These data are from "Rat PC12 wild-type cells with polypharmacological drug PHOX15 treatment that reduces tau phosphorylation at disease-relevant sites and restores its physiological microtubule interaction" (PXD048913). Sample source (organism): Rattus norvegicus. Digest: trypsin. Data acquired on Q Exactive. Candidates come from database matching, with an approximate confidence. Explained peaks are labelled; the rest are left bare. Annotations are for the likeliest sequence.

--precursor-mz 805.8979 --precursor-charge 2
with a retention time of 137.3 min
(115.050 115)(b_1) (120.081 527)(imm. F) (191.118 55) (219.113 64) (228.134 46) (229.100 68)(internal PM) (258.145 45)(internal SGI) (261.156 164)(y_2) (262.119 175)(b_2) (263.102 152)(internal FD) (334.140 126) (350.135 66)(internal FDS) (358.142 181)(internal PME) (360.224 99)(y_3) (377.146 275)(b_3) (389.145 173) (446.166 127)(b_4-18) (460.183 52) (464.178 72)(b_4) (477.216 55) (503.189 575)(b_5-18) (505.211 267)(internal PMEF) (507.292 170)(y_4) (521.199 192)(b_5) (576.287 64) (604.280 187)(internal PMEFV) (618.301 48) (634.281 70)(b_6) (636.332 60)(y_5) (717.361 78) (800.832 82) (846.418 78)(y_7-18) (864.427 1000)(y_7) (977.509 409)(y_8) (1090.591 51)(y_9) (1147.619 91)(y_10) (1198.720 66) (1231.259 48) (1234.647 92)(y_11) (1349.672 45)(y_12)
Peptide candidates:
  [+43.0058]-AFDSGIIPMEFVNK, probable
Mods: carbamylation on the N-terminus | Calculated monoisotopic mass: 1609.7810 Da | Precursor error: +0.1 ppm | Matched intensity: 85% | Bonds covered: 11 of 13 | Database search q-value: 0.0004 | Source protein: ATP-citrate synthase (Acly, P16638) | Taxon: Rattus norvegicus | Order not fixed by the main ion series: P8-M9, N13-K14